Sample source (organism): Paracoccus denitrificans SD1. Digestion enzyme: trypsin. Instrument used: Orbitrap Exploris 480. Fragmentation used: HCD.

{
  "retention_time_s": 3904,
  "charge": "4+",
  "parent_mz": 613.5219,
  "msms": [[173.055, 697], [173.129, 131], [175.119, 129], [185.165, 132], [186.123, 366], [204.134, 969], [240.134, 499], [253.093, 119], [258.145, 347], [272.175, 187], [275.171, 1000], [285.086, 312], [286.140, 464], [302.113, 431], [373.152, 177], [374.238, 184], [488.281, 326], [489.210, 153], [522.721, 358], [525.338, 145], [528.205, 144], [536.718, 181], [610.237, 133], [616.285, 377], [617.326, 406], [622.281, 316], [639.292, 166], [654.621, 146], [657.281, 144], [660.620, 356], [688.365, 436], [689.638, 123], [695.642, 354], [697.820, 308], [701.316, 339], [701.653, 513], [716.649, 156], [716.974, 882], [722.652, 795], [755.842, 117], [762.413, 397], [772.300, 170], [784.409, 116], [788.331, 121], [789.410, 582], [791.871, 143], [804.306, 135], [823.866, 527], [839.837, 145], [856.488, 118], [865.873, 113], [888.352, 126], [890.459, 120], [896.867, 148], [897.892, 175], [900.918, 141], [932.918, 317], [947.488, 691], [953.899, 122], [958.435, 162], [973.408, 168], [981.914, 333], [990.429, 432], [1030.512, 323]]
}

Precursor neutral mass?
First m/z − 1.00728, then × 4: 2450.058 Da.

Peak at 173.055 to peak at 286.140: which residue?
Difference 113.085, in line with leucine or isoleucine (L/I) (residue mass 113.084).

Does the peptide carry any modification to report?
Yes, the peptide bears oxidation on M12.

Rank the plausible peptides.
DGLWDAFHDYHM[+15.9949]GTTAENVAGK, probability 99%

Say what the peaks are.
173.055 -> b2, 186.123 -> y2-18, 204.134 -> y2, 253.093 -> int(HD), 258.145 -> a3, 275.171 -> y3, 286.140 -> b3, 302.113 -> int(WD), 373.152 -> int(WDA), 374.238 -> y4, 488.281 -> y5, 616.285 -> y12^2, 617.326 -> y6, 622.281 -> y17^3, 660.620 -> y18^3, 688.365 -> y7, 697.820 -> y13^2, 722.652 -> y19^3, 772.300 -> b13-18^2, 789.410 -> y8, 791.871 -> y15-64^2, 823.866 -> y15^2, 890.459 -> y9, 900.918 -> y17-64^2, 932.918 -> y17^2, 947.488 -> y10, 958.435 -> y18-64^2, 973.408 -> b17-18^2, 981.914 -> y18-17^2, 990.429 -> y18^2, 1030.512 -> y11-64

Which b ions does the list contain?
b2 and b3.

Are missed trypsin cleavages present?
None were missed.

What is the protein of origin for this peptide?
Acetyl-CoA acetyltransferase (Pden_2026, A1B3M4), residues 145 to 166.

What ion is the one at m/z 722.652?
m/z 722.652 represents y19^3, namely the last 19 residues (WDAFHDYHMGTTAENVAGK), charge 3+.